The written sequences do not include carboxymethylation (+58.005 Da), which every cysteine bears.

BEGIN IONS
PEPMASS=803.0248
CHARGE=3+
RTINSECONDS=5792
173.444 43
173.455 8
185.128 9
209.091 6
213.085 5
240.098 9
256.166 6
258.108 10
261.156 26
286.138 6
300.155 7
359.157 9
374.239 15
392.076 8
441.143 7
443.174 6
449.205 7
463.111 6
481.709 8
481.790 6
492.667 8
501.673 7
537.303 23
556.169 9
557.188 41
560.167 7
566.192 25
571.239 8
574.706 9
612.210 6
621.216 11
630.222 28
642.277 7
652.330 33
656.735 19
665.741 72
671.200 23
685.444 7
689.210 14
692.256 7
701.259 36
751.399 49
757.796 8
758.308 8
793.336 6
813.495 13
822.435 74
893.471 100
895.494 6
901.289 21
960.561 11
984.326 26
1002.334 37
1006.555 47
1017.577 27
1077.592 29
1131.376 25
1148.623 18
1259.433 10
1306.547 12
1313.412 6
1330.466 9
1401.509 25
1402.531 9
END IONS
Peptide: EPACDDPDTEQAALAAVDYINK - 75% or PEACDDPDTEQAALAAVDYINK - 20%
The order of two neighbouring residues is in doubt.
Assignments (first sequence): AL internal at 185.128 | b2-H2O at 209.091 | DP internal at 213.085 | EQ-H2O internal at 240.098 | AAL internal at 256.166 | EQ internal at 258.108 | y2 at 261.156 | AVD internal at 286.138 | TEQ internal at 359.157 | y3 at 374.239 | CDD internal at 392.076 | b4-H2O at 441.143 | PDTE internal at 443.174 | AVDY internal at 449.205 | ACDD internal at 463.111 | y4 at 537.303 | b5-H2O at 556.169 | PACDD internal at 560.167 | PDTEQ internal at 571.239 | PDTEQA internal at 642.277 | y5 at 652.330 | b6-H2O at 671.200 | b6 at 689.210 | y6 at 751.399 | y7 at 822.435 | y8 at 893.471 | b8 at 901.289 | b9-H2O at 984.326 | b9 at 1002.334 | y9 at 1006.555 | y10 at 1077.592 | b10 at 1131.376 | y11 at 1148.623 | b11 at 1259.433 | b12 at 1330.466 | b13 at 1401.509

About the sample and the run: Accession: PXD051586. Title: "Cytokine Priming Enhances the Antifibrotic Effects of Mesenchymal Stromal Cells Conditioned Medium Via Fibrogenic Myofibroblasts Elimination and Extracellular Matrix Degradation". The sample was sourced from Homo sapiens. The sample: strain: adipose-derived mesenchymal stromal cells; material: conditioned medium; treatment: none (resting); extract: proteins retained on 3 kDa filter. Protease: trypsin. Instrument = Orbitrap Fusion.